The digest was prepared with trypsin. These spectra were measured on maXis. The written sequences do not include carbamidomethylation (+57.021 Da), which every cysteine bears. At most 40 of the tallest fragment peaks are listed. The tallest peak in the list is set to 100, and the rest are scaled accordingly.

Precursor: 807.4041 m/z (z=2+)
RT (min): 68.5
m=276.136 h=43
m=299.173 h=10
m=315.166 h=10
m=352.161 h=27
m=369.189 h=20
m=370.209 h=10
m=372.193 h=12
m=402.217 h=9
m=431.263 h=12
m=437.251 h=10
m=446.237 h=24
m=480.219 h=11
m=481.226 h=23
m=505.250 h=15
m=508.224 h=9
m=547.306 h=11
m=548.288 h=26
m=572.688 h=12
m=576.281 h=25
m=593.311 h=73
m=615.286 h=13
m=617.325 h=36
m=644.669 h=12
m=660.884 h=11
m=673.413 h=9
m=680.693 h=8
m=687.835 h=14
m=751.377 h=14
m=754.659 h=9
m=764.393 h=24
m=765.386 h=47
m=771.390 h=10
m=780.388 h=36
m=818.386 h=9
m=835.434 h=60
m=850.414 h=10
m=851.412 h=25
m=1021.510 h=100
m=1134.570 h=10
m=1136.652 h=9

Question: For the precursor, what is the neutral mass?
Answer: Mass (neutral) 1612.794 Da, computed as (m/z − 1.00728) × 2.

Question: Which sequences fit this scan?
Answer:
#1 GFFQLWAFDAVQGK: secure, 99%

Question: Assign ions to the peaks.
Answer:
- y4, 431.263
- y6, 617.325
- y7, 764.393
- y8, 835.434
- y9, 1021.510
- b3, 352.161
- b4, 480.219
- b5, 593.311
- b7, 850.414
- y3-NH3, 315.166
- b5-NH3, 576.281
- int(FQ), 276.136
- int(AVQ), 299.173